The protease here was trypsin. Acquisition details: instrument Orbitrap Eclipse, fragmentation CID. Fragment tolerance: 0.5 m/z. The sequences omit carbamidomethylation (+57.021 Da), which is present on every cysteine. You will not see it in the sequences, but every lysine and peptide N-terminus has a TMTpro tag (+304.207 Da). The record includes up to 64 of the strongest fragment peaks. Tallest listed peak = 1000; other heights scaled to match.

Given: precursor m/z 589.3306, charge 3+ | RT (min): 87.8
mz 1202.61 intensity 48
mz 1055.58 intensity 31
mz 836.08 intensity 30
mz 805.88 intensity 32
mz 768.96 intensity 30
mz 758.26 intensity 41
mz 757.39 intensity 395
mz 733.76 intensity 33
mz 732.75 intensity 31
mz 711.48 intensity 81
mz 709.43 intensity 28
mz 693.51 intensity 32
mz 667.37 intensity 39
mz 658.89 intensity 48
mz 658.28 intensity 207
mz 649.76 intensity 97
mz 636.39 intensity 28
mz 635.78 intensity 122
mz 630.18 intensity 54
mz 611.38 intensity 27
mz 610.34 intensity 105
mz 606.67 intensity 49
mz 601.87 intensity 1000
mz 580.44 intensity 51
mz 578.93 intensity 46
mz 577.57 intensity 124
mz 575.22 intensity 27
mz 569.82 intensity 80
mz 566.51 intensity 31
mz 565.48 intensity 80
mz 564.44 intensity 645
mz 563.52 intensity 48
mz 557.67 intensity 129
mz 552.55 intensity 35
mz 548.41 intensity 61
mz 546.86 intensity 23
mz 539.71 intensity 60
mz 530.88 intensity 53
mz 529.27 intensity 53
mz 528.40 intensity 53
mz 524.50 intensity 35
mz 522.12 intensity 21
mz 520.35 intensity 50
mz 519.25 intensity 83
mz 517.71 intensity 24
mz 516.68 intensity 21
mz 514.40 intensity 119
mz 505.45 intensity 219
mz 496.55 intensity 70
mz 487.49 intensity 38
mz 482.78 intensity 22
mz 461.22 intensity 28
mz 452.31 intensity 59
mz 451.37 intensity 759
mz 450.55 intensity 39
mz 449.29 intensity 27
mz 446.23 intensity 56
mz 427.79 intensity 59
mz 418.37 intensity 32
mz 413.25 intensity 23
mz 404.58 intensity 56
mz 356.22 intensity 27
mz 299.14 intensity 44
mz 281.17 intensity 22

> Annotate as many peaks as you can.
- 451.37: y1 +K
- 564.44: y2 +I
- 711.48: y3 +F
- 356.22: y3^2
- 413.25: y4^2 +N
- 505.45: y6^2 +PS
- 578.93: y7^2 +F
- 610.34: b3 +TGM[Oxidation]
- 757.39: b4 +F
- 427.79: b5^2 +P
- 1055.58: b7 +SN
- 528.40: b7^2
- 1202.61: b8 +F
- 601.87: b8^2
- 658.28: b9^2 +I
- 693.51: y3-H2O
- 569.82: y7-H2O^2
- 519.25: b7-H2O^2
- 649.76: b9-H2O^2 or b9-NH3^2
- 452.31: y1 13C
- 565.48: y2 13C
- 611.38: b3 13C
- 758.26: b4 13C

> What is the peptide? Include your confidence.
TGM[Oxidation]FPSNFIK
Assignment confidence: near certain
Could also be: -

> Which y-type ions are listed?
y1, y2, y3, y4, y6 and y7.